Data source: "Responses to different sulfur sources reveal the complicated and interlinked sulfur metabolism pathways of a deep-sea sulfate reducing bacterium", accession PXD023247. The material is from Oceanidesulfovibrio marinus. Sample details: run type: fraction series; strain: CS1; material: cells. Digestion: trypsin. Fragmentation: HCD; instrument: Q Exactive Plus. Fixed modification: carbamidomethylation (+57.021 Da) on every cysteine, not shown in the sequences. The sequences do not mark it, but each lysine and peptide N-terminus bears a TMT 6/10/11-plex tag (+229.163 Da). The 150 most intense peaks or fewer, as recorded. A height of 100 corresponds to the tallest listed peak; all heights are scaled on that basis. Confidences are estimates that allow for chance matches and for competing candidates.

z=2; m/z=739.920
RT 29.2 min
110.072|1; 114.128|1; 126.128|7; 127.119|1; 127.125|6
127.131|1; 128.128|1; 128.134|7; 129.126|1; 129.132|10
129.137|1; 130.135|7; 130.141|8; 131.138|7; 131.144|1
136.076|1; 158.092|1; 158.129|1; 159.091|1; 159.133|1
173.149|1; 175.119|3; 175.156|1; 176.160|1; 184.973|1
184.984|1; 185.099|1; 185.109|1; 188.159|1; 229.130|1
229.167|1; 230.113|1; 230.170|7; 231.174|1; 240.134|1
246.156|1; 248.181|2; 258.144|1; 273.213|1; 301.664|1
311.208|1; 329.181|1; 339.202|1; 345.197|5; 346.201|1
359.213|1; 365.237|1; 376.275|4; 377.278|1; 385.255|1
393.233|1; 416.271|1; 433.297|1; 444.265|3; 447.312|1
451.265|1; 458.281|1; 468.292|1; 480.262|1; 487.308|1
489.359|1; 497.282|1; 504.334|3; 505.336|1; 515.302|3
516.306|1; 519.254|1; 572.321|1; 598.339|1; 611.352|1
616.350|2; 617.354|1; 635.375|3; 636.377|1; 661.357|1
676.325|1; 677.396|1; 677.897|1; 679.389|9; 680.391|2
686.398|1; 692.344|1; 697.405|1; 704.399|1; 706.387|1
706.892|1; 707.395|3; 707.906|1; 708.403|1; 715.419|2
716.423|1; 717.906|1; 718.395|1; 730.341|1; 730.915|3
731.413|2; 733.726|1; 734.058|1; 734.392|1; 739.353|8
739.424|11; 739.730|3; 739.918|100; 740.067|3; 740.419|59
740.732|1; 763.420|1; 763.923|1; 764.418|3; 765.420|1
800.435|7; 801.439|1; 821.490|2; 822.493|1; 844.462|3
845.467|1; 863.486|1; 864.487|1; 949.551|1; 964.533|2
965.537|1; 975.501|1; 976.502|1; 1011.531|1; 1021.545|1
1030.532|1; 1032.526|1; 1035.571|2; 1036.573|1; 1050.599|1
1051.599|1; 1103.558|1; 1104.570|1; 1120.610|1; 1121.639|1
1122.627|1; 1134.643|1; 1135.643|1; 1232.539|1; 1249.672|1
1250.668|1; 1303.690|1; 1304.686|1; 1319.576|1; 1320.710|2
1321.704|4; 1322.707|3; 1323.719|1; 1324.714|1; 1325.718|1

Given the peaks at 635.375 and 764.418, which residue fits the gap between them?
The interval measures 129.043 and matches glutamate (E), residue mass 129.043.

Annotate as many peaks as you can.
tag reporter	126.13
tag reporter	127.12
tag reporter	127.13
tag reporter	127.13
tag reporter	128.13
tag reporter	128.13
tag reporter	129.13
tag reporter	129.13
tag reporter	129.14
tag reporter	130.14
tag reporter	130.14
tag reporter	131.14
tag reporter	131.14
cleaved tag	230.17
cleaved tag isotope	231.17
b1+	345.20
b1+ isotope	346.20
y1+	376.28
y1+ isotope	377.28
a2+	416.27
b2+	444.27
y2+	447.31
a3+	487.31
y3+	504.33
y3+ isotope	505.34
b3+	515.30
b3+ isotope	516.31
b4-H2O+	598.34
b4+	616.35
b4+ isotope	617.35
y4+	635.38
y4+ isotope	636.38
b5-H2O+	697.41
b5+	715.42
b5+ isotope	716.42
parent-H2O++	730.92
parent-H2O++ isotope	731.41
parent++	739.92
parent++ isotope	740.42
y5+	764.42
y5+ isotope	765.42
b6+	844.46
b6+ isotope	845.47
y6+	863.49
y6+ isotope	864.49
y7+	964.53
y7+ isotope	965.54
b7+	975.50
b7+ isotope	976.50
b8+	1032.53
y8+	1035.57
y8+ isotope	1036.57
b9+	1103.56
b9+ isotope	1104.57
y9+	1134.64
y9+ isotope	1135.64

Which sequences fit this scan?
DVATVEMGAK - 99%

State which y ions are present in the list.
y1, y2, y3, y4, y5, y6, y7, y8 and y9.